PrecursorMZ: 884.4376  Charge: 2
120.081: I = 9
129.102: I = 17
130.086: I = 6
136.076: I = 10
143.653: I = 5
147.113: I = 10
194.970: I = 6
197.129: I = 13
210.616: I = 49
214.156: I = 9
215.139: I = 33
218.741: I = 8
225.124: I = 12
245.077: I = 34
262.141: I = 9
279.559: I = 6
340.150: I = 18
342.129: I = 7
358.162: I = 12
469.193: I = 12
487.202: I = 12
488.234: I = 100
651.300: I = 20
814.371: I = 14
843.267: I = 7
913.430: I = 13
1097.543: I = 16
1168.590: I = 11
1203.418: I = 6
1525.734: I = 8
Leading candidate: EIDELAALVYYPEDK
Assignment confidence: 0.99
PTMs: none
Formula: C81H122N16O28
Theoretical neutral mass: 1766.8614 Da
Error: -0.5 ppm
Explained intensity: 76%
Bonds covered: 11 of 14
Neutral mass: 1766.861 Da
Identified fragments:
488.234	y4
245.077	internal DE
215.139	a2
651.300	y5
340.150	b3-H2O
129.102	y1-H2O
1097.543	y9
814.371	y6
913.430	y7
487.202	b4
358.162	b3
469.193	b4-H2O
225.124	b2-H2O
1168.590	y10
136.076	imm Y
147.113	y1
262.141	y2
1525.734	y13
342.129	internal PED
130.086	y1-NH3

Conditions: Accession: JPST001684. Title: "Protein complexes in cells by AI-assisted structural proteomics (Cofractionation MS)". Sample source (organism): Bacillus subtilis subsp. subtilis str. 168. Proteolytic enzyme: trypsin. MS/MS acquired on Q Exactive.